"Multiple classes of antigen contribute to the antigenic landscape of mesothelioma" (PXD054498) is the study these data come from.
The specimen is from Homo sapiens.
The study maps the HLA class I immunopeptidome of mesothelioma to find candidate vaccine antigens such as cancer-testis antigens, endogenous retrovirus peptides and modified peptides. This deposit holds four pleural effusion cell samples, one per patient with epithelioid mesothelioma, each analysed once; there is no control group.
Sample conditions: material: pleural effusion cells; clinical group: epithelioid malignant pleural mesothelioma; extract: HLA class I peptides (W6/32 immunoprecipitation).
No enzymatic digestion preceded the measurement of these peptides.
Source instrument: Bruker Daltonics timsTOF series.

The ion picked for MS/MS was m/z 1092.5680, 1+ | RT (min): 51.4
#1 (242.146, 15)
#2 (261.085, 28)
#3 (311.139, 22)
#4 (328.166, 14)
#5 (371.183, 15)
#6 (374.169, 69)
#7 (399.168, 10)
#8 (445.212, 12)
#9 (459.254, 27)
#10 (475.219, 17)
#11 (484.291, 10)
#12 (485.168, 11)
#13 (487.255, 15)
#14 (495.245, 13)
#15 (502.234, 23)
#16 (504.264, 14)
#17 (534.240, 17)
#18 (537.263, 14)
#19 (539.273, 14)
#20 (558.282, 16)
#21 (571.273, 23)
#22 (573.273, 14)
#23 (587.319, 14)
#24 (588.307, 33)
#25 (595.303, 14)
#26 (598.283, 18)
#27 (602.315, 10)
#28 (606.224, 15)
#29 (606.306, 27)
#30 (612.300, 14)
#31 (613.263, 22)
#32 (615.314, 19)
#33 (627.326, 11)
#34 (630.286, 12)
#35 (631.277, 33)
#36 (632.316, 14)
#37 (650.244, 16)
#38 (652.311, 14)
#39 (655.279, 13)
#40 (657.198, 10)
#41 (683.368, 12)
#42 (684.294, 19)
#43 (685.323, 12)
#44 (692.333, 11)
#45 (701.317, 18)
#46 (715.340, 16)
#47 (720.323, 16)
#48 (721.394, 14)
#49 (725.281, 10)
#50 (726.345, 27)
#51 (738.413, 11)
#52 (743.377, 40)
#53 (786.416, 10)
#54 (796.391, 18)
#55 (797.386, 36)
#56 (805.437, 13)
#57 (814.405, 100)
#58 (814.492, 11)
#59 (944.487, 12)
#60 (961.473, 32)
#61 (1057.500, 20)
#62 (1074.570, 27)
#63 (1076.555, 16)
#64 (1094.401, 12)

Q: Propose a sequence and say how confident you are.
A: MEIIQQAFI (prob. 99%)

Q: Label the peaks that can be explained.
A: 261.085 -> b2, 374.169 -> b3, 459.254 -> a4, 475.219 -> int QQAF, 487.255 -> b4, 587.319 -> a5, 598.283 -> b5-NH3, 606.306 -> y5, 615.314 -> b5, 726.345 -> b6-NH3, 743.377 -> b6, 786.416 -> a7, 796.391 -> b7-H2O, 797.386 -> b7-NH3, 814.405 -> b7, 944.487 -> y8-NH3, 961.473 -> b8, 1074.570 -> parent-H2O

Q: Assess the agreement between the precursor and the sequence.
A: Calculation gives m/z 1092.5758, hence an error of -7.1 ppm.